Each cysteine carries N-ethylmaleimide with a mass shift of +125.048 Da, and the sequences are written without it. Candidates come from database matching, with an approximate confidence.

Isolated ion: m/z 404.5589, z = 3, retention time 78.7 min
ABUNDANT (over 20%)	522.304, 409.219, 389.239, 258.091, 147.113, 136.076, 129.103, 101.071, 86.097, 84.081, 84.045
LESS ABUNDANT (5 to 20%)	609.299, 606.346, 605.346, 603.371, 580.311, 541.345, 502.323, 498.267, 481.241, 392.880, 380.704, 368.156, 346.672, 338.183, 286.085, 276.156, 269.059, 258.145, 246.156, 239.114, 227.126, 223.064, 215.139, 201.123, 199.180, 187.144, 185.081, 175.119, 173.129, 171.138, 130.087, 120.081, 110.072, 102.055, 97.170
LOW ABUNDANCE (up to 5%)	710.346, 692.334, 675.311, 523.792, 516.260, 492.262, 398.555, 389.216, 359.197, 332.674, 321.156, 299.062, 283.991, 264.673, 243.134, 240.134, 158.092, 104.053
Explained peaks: 147.113 y1 +K | 276.156 y2 +E | 389.239 y3 +I | 502.323 y4 +I | 603.371 y5 +T | 239.114 b2 +TH | 368.156 b3 +E | 481.241 b4 +L | 609.299 b5 +Q | 710.346 b6 +T | 129.103 y1-H2O | 130.087 y1-NH3 | 258.145 y2-H2O | 692.334 b6-H2O | 346.672 b6-H2O++ | 398.555 parent-H2O+++ | 84.045 E-H2O immonium | 84.081 K-NH3 immonium | 86.097 L/I immonium | 101.071 Q immonium | 102.055 E immonium | 110.072 H immonium
Leading candidate: THELQTIIEK
Match probability: 99%
Mods: none; Share of listed intensity explained: 52%; Bond coverage: 8 of 9

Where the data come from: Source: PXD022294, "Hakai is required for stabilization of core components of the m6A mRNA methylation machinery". The sample was obtained from Drosophila melanogaster. Sample conditions: strain: S2R+; material: cells; genotype: control knockdown (lacZ dsRNA). The peptides result from digestion with trypsin. How were the spectra acquired? On Q Exactive Plus, using HCD.